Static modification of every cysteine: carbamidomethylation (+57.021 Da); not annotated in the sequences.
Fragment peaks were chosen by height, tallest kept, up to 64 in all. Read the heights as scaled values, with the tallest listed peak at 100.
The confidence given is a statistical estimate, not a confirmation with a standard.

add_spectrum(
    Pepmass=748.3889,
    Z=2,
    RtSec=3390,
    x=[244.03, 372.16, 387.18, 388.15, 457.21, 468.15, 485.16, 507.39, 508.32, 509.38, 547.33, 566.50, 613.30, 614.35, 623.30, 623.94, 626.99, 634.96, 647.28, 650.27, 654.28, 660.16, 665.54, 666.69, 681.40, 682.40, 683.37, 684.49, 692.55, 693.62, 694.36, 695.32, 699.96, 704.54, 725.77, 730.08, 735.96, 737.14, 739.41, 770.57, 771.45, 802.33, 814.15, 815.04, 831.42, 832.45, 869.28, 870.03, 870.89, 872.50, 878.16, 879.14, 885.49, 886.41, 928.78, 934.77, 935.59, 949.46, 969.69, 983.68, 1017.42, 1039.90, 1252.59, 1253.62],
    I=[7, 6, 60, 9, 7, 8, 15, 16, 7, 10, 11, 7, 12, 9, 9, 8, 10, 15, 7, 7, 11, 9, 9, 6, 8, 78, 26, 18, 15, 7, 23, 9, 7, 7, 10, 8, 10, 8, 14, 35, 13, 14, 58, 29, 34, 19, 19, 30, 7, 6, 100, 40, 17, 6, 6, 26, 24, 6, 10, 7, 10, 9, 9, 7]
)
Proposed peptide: SYLDSVHFFRPK
Assignment confidence: 99%
PTMs: none; Calculated mass: 1494.7619 Da; Error: +0.9 ppm; Share of listed intensity explained: 19%; Protein: Histone acetyltransferase p300 (EP300, Q09472); Organism: Homo sapiens; Precursor neutral mass: 1494.763 Da
Marked peaks: 244.03 = y2 | 547.33 = y4 | 694.36 = y5 | 831.42 = y6 | 1017.42 = y8 | 509.38 = y8++ | 623.30 = y10++ | 802.33 = b7 | 949.46 = b8 | 1252.59 = b10 | 626.99 = b10++ | 647.28 = b6-H2O | 739.41 = parent-H2O++ | 695.32 = y5 M+1 | 832.45 = y6 M+1 | 1253.62 = b10 M+1

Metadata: Origin (species): Homo sapiens. The digest was prepared with trypsin. The measurements used LTQ Orbitrap Elite as the mass spectrometer and CID for fragmentation. MS2 resolution: low (0.5 m/z tolerance).